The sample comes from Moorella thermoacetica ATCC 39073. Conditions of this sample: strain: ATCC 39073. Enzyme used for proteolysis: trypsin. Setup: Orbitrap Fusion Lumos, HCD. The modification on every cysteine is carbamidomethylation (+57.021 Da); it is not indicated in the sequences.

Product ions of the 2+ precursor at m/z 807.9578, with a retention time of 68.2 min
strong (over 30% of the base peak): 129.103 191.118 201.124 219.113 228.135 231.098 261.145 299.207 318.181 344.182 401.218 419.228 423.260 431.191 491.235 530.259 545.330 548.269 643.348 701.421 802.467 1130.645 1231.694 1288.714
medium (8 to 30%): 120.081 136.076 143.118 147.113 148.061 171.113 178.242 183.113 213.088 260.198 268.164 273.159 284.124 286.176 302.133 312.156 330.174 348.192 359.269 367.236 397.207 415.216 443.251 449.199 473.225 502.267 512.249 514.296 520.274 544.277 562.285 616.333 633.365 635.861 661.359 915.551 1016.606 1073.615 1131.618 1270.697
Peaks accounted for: y1 147.113 | y2 260.198 | y3 359.269 | y5 545.330 | y7 701.421 | y8 802.467 | y9 915.551 | y10 1016.606 | y11 1073.615 | y12 1130.645 | y13 1231.694 | y14 1288.714 | b2 171.113 | b3 228.135 | y1-H2O 129.103 | y14-H2O 1270.697 | y14-H2O++ 635.861 | a2 143.118
Shortlist:
1) VAGVGTGGTLTGVGEVLK (99%)
Chemical formula: C70H123N19O24 | Calculated mass: 1613.8988 Da | Precursor error: +1.4 ppm | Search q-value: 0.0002 | Order not fixed by the main ion series: V1-A2, G12-V13, G14-E15